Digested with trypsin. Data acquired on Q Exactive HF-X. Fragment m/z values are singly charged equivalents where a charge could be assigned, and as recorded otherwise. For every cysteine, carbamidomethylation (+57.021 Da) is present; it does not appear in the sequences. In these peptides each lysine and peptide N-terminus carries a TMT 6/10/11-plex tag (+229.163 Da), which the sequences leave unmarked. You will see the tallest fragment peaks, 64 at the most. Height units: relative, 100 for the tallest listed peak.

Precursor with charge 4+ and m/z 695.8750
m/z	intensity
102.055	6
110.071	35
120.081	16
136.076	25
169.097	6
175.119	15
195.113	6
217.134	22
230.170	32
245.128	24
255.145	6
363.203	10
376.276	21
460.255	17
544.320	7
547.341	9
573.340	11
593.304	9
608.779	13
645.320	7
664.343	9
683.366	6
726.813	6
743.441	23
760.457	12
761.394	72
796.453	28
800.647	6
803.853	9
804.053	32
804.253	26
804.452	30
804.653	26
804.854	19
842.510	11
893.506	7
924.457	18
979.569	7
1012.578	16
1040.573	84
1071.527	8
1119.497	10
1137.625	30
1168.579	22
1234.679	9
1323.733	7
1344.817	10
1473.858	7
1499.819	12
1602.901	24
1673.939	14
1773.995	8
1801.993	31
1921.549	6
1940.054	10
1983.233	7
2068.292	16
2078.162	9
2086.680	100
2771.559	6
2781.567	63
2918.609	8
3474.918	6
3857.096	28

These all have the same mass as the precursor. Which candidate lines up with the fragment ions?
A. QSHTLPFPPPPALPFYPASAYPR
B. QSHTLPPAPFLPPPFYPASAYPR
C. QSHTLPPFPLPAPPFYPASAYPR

Chosen: A (QSHTLPFPPPPALPFYPASAYPR).

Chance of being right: 99%
Fragment matches:
immonium H: 110.07
immonium F: 120.08
immonium Y: 136.08
y1: 175.12
whole tag: 230.17
y4-17^2: 245.13
y2-17: 255.15
internal-PPPA: 363.20
internal-PPPPA: 460.26
internal-PPPPAL: 573.34
y5: 593.30
y6: 664.34
b4: 683.37
y7: 761.39
b5: 796.45
b6: 893.51
y8: 924.46
a7: 1012.58
b7: 1040.57
y9: 1071.53
b8: 1137.63
y10: 1168.58
b9: 1234.68
b12: 1499.82